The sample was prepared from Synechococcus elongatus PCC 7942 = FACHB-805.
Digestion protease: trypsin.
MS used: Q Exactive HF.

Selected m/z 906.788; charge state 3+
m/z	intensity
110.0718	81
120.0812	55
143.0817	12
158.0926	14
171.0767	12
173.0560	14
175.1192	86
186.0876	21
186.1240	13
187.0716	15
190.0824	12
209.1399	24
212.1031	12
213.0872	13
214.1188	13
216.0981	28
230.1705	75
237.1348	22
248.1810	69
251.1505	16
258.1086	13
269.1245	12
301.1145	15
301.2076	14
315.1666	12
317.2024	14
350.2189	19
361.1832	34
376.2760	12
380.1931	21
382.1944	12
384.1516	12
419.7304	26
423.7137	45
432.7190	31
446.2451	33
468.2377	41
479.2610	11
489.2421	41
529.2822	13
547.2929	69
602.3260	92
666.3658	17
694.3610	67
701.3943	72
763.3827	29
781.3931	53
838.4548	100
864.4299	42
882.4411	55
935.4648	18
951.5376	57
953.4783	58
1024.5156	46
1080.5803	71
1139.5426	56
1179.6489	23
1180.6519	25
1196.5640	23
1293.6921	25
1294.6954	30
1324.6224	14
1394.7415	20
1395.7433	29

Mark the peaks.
{"175.12": "y1 +R", "361.18": "y3 +GE", "489.24": "y4 +Q", "602.33": "y5 +L", "701.39": "y6 +V", "838.45": "y7 +H", "419.73": "y7++", "951.54": "y8 +I", "1080.58": "y9 +E", "1179.65": "y10 +V", "1293.69": "y11 +N", "1394.74": "y12 +T", "317.20": "b1 +(+229.16)-S", "446.25": "b2 +E", "547.29": "b3 +T", "694.36": "b4 +F", "781.39": "b5 +S", "882.44": "b6 +T", "953.48": "b7 +A", "1024.52": "b8 +A", "1139.54": "b9 +D", "1196.56": "b10 +G", "1324.62": "b11 +Q", "158.09": "y1-NH3", "529.28": "b3-H2O", "763.38": "b5-H2O", "864.43": "b6-H2O", "935.46": "b7-H2O", "666.37": "a4", "143.08": "AA internal", "173.06": "DG internal", "186.09": "GQ internal", "186.12": "NV-CO internal", "187.07": "AD internal", "209.14": "HV-CO internal", "214.12": "NV internal", "216.10": "TN internal", "237.13": "HV internal", "251.15": "IH internal", "258.11": "AAD internal", "301.11": "DGQ internal", "315.17": "TNV internal", "350.22": "IHV internal", "380.19": "EIH internal", "479.26": "VEIH internal", "110.07": "imm(H)", "120.08": "imm(F)", "230.17": "cleaved tag", "1180.65": "y10 isotope", "1294.70": "y11 isotope", "1395.74": "y12 isotope"}

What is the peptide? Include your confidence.
(+229.16)-SETFSTAADGQTNVEIHVLQGER (prob. 99%)

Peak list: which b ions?
b1, b2, b3, b4, b5, b6, b7, b8, b9, b10 and b11.

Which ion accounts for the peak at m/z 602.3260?
That peak, m/z 602.3260, is y5: the last 5 residues (LQGER), charge 1+.

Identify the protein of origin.
Chaperone protein dnaK2 (dnaK2, P50021), residues 417 to 439 (other genes whose proteins hold it: 2).

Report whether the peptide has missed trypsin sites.
No, none.